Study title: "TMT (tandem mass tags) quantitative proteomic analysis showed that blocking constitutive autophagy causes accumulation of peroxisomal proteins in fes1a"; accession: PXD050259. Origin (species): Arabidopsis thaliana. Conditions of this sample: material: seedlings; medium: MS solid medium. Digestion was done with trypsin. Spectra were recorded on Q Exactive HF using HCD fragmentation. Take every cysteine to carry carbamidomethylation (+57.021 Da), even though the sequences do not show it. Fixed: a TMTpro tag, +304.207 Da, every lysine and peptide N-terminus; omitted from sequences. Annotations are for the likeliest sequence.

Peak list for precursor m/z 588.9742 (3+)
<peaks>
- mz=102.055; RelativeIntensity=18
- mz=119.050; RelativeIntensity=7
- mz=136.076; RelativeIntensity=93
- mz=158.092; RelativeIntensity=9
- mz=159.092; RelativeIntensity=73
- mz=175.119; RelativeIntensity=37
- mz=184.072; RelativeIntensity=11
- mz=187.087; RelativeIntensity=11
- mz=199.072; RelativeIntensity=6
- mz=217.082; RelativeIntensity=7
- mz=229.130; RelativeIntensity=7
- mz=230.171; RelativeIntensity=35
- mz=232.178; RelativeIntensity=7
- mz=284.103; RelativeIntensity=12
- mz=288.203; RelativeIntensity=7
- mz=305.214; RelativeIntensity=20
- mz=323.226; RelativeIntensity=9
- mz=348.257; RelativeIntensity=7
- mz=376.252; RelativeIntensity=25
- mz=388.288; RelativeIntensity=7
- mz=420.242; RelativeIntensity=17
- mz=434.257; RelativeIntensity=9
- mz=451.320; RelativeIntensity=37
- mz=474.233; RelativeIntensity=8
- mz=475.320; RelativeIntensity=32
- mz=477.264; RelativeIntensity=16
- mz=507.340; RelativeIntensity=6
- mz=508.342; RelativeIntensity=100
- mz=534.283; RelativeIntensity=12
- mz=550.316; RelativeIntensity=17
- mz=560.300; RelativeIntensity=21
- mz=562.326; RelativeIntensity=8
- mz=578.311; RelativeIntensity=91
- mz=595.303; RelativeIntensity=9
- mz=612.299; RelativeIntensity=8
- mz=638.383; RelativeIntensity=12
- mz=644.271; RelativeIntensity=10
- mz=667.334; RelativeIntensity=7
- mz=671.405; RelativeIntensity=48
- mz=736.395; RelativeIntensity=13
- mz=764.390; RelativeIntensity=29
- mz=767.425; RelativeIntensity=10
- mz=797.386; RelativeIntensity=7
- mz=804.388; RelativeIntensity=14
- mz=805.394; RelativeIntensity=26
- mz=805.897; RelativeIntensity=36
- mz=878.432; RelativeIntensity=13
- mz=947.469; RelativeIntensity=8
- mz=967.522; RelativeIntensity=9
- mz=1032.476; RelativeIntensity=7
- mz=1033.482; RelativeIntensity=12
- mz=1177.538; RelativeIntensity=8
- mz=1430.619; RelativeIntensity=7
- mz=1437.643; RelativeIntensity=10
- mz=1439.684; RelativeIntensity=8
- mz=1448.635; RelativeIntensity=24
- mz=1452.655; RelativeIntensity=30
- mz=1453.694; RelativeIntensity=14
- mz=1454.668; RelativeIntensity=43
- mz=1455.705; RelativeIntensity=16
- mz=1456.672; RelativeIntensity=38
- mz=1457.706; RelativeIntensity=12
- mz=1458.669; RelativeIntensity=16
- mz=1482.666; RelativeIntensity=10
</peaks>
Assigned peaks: 451.320: y1+ | 508.342: y2+ | 671.405: y3+ | 420.242: b1+ | 477.264: b2+ | 578.311: b3+ | 764.390: b4+ | 878.432: b5+ | 560.300: b3-H2O+ | 550.316: a3+ | 736.395: a4+ | 199.072: internal-SE-H2O | 217.082: internal-SE | 102.055: imm(E) | 136.076: imm(Y) | 159.092: imm(W) | 305.214: cleaved tag
Shortlist:
1. DGTWNSEYGK [99%]
PTMs: only the fixed ones; Explained intensity: 48%; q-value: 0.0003; Neutral mass: 1763.901 Da